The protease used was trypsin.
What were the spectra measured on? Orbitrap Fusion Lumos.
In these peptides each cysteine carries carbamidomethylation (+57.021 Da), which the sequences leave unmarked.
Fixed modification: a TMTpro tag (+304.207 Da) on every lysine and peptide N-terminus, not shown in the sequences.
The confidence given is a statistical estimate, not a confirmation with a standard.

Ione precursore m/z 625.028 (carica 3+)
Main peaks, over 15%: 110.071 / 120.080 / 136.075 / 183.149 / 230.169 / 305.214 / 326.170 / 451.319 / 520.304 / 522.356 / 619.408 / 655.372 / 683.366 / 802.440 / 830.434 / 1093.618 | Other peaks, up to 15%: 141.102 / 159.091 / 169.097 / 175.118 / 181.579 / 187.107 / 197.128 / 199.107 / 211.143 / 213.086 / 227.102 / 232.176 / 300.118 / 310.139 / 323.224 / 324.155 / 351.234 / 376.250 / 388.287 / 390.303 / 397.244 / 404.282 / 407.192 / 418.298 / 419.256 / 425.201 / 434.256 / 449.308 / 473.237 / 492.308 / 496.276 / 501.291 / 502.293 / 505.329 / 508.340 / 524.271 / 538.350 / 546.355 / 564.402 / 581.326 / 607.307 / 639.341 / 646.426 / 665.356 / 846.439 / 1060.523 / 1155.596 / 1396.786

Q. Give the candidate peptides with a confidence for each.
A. NTYFPLDVPAK (prob. 0.99)

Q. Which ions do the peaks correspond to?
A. 619.408 (y3); 451.319 (y1); 683.366 (b3); 326.170 (int PLD); 830.434 (b4); 522.356 (y2); 520.304 (b2); 120.080 (immonium F); 802.440 (a4); 136.075 (immonium Y); 305.214 (cleaved tag); 655.372 (a3); 183.149 (int PL-CO); 419.256 (b1); 1155.596 (b7); 665.356 (b3-H2O); 211.143 (int PL); 141.102 (int PA-CO); 505.329 (y2-NH3); 502.293 (b2-H2O); 473.237 (int FPLD); 169.097 (int PA); 492.308 (a2); 197.128 (int VP)

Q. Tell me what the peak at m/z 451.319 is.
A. Assignment for m/z 451.319: y1, i.e. the last residue (K), charge 1+.

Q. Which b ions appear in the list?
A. b1, b2, b3, b4 and b7.

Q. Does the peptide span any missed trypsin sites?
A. No missed cleavages.